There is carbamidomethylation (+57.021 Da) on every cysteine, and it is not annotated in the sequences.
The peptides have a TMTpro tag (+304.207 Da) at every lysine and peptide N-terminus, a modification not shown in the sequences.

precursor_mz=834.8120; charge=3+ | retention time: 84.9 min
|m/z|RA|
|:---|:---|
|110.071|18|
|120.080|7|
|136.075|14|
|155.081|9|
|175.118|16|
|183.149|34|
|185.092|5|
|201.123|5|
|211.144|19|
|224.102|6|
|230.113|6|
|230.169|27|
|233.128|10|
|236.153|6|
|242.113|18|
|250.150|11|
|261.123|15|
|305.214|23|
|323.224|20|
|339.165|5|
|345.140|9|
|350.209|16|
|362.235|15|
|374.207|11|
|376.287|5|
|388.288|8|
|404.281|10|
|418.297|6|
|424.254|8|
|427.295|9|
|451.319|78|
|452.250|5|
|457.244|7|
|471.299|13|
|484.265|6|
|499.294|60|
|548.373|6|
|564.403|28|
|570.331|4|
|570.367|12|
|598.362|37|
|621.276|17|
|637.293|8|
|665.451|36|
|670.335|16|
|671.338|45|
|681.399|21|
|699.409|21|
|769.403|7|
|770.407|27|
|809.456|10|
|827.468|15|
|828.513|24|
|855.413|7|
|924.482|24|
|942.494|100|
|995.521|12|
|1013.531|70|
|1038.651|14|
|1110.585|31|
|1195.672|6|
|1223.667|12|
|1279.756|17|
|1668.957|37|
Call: GHVTQDAPIPGSPLYTIK
Assignment confidence: very high
Calculated mass: 2501.4139 Da | Error: +0.1 ppm | Share of listed intensity explained: 72% | Bonds covered: 15 of 17 | Protein: 116 kDa U5 small nuclear ribonucleoprotein component (Eftud2, O08810) | Location: 854-871 | Taxon: Mus musculus | Neutral mass: 2501.414 Da | Residues the ladder does not order: P10-S12
Ions assigned: 942.494 = b6 | 451.319 = y1 | 1013.531 = b7 | 499.294 = b2 | 598.362 = b3 | 665.451 = y3 | 183.149 = internal PI-CO | 1110.585 = b8 | 564.403 = y2 | 924.482 = b6-H2O | 828.513 = y4 | 305.214 = intact tag | 699.409 = b4 | 681.399 = b4-H2O | 211.144 = internal PI | 242.113 = internal PGS | 110.071 = imm(H) | 1279.756 = y9 | 350.209 = b4++ | 827.468 = b5 | 362.235 = b1 | 1038.651 = y6 | 136.075 = imm(Y) | 471.299 = y5++ | 995.521 = b7-H2O | 1223.667 = b9 | 570.367 = a3 | 374.207 = internal PLY | 250.150 = b2++ | 809.456 = b5-H2O | 155.081 = internal PG | 345.140 = internal TQD | 230.113 = internal TQ | 224.102 = internal PGS-H2O | 1195.672 = a9 | 452.250 = internal PIPGS | 339.165 = internal PGSP | 185.092 = internal SP | 201.123 = internal VT

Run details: The analysed material came from Mus musculus. Sample details: material: chondrocytes; extract: total protein (unenriched); fraction: 09. The proteins underwent trypsin digestion. The measurements were made on Orbitrap Fusion Lumos.